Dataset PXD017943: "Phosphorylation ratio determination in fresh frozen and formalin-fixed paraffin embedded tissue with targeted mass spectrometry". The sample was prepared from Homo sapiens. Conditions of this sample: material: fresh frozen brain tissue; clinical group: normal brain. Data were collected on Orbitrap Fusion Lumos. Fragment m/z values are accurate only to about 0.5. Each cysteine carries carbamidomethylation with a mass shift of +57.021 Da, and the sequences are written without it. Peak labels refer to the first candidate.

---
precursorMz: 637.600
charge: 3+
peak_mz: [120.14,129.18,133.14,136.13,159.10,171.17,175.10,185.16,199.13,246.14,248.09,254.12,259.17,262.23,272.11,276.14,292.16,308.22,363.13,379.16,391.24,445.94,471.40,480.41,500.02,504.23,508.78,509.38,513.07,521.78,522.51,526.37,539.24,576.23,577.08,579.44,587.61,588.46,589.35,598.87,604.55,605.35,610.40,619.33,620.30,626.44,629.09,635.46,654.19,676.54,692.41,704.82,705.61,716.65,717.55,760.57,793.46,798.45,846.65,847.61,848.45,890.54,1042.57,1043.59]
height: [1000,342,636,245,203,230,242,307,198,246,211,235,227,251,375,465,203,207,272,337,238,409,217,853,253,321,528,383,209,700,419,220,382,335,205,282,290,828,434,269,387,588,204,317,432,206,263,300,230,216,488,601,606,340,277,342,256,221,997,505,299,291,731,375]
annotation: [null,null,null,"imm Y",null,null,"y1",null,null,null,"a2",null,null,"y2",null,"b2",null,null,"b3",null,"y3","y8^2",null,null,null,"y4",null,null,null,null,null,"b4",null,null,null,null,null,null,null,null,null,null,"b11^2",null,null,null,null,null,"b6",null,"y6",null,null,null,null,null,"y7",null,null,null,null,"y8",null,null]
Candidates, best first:
1) DCSYGAVTS(ph)PTSTLESR (0.90)
2) DCSYGAVT(ph)SPTSTLESR (0.10)
Modifications: phosphorylation on S9
Elemental formula: C74H120N21O34PS
Monoisotopic mass: 1909.7765 Da
From protein: Protein TANC2 (TANC2, Q9HCD6)
Position in protein: 161-177
Order not shown by the fragments: D1-C2, G5-A6, V7-S9, S12-T13